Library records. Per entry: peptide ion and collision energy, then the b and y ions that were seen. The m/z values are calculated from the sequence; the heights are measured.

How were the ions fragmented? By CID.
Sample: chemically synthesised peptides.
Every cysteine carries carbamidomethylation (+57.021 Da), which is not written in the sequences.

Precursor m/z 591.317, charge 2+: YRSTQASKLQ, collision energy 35
260.160 : 80 (y2)
320.172 : 30 (b2)
388.255 : 60 (y3)
475.287 : 50 (y4)
509.786 : 290 (y9^2)
518.283 : 1000 (b9^2)
546.325 : 50 (y5)
636.310 : 40 (b5)
707.347 : 110 (b6)
794.379 : 220 (b7)
862.463 : 60 (y8)
922.474 : 320 (b8)
1035.558 : 120 (b9)

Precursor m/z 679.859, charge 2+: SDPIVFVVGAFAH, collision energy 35
227.114 : 50 (y2)
300.119 : 220 (b3)
301.158 : 30 (y6^2)
374.182 : 80 (y3)
413.203 : 350 (b4)
424.227 : 40 (y8^2)
445.219 : 170 (y4)
473.761 : 30 (y9^2)
502.241 : 630 (y5)
512.271 : 420 (b5)
530.303 : 60 (y10^2)
578.829 : 90 (y11^2)
601.309 : 550 (y6)
636.343 : 160 (y12^2)
659.340 : 450 (b6)
700.378 : 370 (y7)
758.408 : 300 (b7)
847.446 : 1000 (y8)
857.477 : 410 (b8)
914.498 : 140 (b9)
946.515 : 530 (y9)
985.535 : 70 (b10)
1059.599 : 60 (y10)
1132.604 : 100 (b11)
1156.651 : 20 (y11)
1203.641 : 60 (b12)

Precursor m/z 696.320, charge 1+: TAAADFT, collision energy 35
244.129 : 40 (b3)
267.134 : 10 (y2)
315.166 : 70 (b4)
382.161 : 20 (y3)
430.193 : 290 (b5)
453.198 : 40 (y4)
524.235 : 150 (y5)
577.262 : 1000 (b6)
595.272 : 60 (y6)

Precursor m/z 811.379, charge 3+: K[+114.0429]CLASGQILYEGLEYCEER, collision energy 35
258.634 : 30 (b3^2)
294.152 : 30 (b4^2)
297.121 : 20 (y4^2)
304.162 : 60 (y2)
337.668 : 30 (b5^2)
366.179 : 30 (b6^2)
378.653 : 20 (y5^2)
403.176 : 40 (b2)
430.208 : 40 (b7^2)
433.204 : 140 (y3)
443.174 : 50 (y6^2)
486.750 : 160 (b8^2)
499.716 : 80 (y7^2)
516.260 : 80 (b3)
528.227 : 80 (y8^2)
543.292 : 110 (b9^2)
587.297 : 130 (b4)
592.748 : 80 (y9^2)
593.235 : 500 (y4)
624.824 : 300 (b10^2)
674.329 : 270 (b5)
689.345 : 360 (b11^2)
717.856 : 220 (b12^2)
730.822 : 160 (y11^2)
731.350 : 140 (b6)
756.298 : 1000 (y5)
774.398 : 450 (b13^2)
787.364 : 180 (y12^2)
838.919 : 290 (b14^2)
851.393 : 80 (y13^2)
859.409 : 120 (b7)
879.904 : 70 (y14^2)
885.341 : 570 (y6)
920.451 : 410 (b15^2)
923.420 : 40 (y15^2)
958.938 : 80 (y16^2)
972.493 : 150 (b8)
998.425 : 220 (y7)
1000.466 : 260 (b16^2)
1015.480 : 60 (y17^2)
1055.446 : 480 (y8)
1064.988 : 50 (b17^2)
1085.577 : 200 (b9)
1095.496 : 30 (y18^2)
1129.509 : 200 (b18^2)
1184.489 : 180 (y9)
1248.641 : 100 (b10)
1347.552 : 150 (y10)
1377.683 : 40 (b11)
1434.705 : 20 (b12)

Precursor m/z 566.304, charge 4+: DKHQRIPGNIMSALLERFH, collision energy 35
191.098 : 70 (b3^2)
244.129 : 50 (b2)
255.127 : 10 (b4^2)
303.145 : 20 (y2)
324.847 : 20 (y8^3)
333.178 : 30 (b5^2)
351.190 : 80 (y5^2)
368.527 : 20 (y9^3)
381.188 : 30 (b3)
387.216 : 10 (b10^3)
389.720 : 60 (b6^2)
406.222 : 20 (y10^3)
407.732 : 70 (y6^2)
430.896 : 20 (b11^3)
438.246 : 30 (b7^2)
443.251 : 30 (y7^2)
459.246 : 80 (y3)
459.907 : 50 (b12^3)
463.243 : 20 (y12^3)
466.757 : 40 (b8^2)
483.586 : 30 (b13^3)
486.767 : 40 (y8^2)
495.594 : 80 (y13^3)
509.247 : 110 (b4)
521.280 : 70 (b14^3)
523.778 : 150 (b9^2)
533.289 : 70 (y14^3)
552.287 : 270 (y9^2)
580.320 : 100 (b10^2)
585.323 : 40 (y15^3)
588.289 : 200 (y4)
601.989 : 40 (b16^3)
608.829 : 20 (y10^2)
628.009 : 140 (y16^3)
645.840 : 50 (b11^2)
654.023 : 120 (b17^3)
665.348 : 60 (b5)
673.695 : 1000 (y17^3)
689.356 : 100 (b12^2)
694.361 : 50 (y12^2)
701.373 : 230 (y5)
703.046 : 280 (b18^3)
716.393 : 150 (y18^3)
724.875 : 300 (b13^2)
742.888 : 110 (y13^2)
778.432 : 20 (b6)
781.417 : 210 (b14^2)
799.430 : 30 (y14^2)
814.457 : 60 (y6)
837.959 : 20 (b15^2)
885.494 : 20 (y7)
902.480 : 20 (b16^2)
932.506 : 50 (b8)
972.526 : 40 (y8)

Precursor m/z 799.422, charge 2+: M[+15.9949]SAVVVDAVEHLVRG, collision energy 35
235.075 : 67 (b2)
306.112 : 167 (b3)
331.209 : 67 (y3)
405.180 : 233 (b4)
440.754 : 100 (y8^2)
444.293 : 133 (y4)
504.249 : 167 (b5)
581.352 : 400 (y5)
597.336 : 133 (y11^2)
603.317 : 100 (b6)
646.870 : 133 (y12^2)
682.388 : 200 (y13^2)
710.394 : 500 (y6)
718.344 : 167 (b7)
725.904 : 133 (y14^2)
761.906 : 433 (b14^2)
789.381 : 133 (b8)
809.463 : 233 (y7)
880.500 : 567 (y8)
888.450 : 67 (b9)
995.527 : 800 (y9)
1017.492 : 67 (b10)
1094.595 : 1000 (y10)
1154.551 : 100 (b11)
1193.664 : 800 (y11)
1267.635 : 100 (b12)
1292.732 : 267 (y12)
1363.769 : 33 (y13)
1366.703 : 133 (b13)